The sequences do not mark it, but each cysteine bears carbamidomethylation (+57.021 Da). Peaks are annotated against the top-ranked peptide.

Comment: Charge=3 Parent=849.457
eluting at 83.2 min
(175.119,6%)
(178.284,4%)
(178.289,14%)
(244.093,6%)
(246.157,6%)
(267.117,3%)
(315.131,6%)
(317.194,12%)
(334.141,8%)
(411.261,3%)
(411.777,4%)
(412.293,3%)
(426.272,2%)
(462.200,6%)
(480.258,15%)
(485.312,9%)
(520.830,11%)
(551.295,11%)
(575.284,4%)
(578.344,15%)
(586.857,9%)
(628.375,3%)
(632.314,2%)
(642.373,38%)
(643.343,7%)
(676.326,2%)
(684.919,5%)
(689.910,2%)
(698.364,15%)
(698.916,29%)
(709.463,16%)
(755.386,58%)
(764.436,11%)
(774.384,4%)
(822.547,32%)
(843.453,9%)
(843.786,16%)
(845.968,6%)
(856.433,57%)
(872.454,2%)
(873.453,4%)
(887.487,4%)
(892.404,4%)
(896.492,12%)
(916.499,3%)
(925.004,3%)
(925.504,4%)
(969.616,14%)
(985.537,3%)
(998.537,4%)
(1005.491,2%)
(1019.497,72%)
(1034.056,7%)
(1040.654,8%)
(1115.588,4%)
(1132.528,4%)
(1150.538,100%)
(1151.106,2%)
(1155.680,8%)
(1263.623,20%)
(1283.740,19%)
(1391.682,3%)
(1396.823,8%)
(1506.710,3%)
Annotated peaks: 175.12: y1; 244.09: int(DQ); 246.16: y2; 315.13: int(ADQ); 317.19: y3; 334.14: int(FAD); 411.26: int(PTVI); 411.78: b8++; 412.29: b4; 426.27: int(KPTV); 462.20: int(FADQ); 480.26: y4; 485.31: b9++; 520.83: b10++; 551.30: y5; 578.34: b11++; 632.31: y11++; 642.37: b12++; 689.91: b13-H2O++; 698.36: y6; 698.92: b13++; 709.46: b7; 755.39: y7; 764.44: b14++; 822.55: b8; 843.45: parent-H2O+++; 843.79: parent-NH3+++; 845.97: b15++; 856.43: y8; 887.49: b16-H2O++; 896.49: b16++; 925.00: b17++; 925.50: b17++ iso1; 969.62: b9; 998.54: b18++; 1019.50: y9; 1034.06: b19++; 1040.65: b10; 1115.59: b20++; 1132.53: y10-H2O; 1150.54: y10; 1151.11: b21++; 1155.68: b11; 1263.62: y11; 1283.74: b12; 1391.68: y12; 1396.82: b13; 1506.71: y13
Top candidate: LGLKPTVIFADQIMYTGFAYAAR [firm, 99%]
Modifications: none | Formula: C120H184N28O31S | Cleavages seen: 17 of 22 | From protein: DNA-directed RNA polymerase subunit beta' (rpoC, P0A8T8) | Residues: 612-634 | Stretches of unproven order: L1-K4, P5-V7

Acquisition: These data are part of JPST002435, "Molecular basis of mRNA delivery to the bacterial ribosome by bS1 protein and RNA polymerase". The sample originates from Escherichia coli. Sample details: fraction: peptide SEC fraction 7. Proteins were digested with trypsin. Recorded with HCD fragmentation (instrument: Orbitrap Fusion Lumos).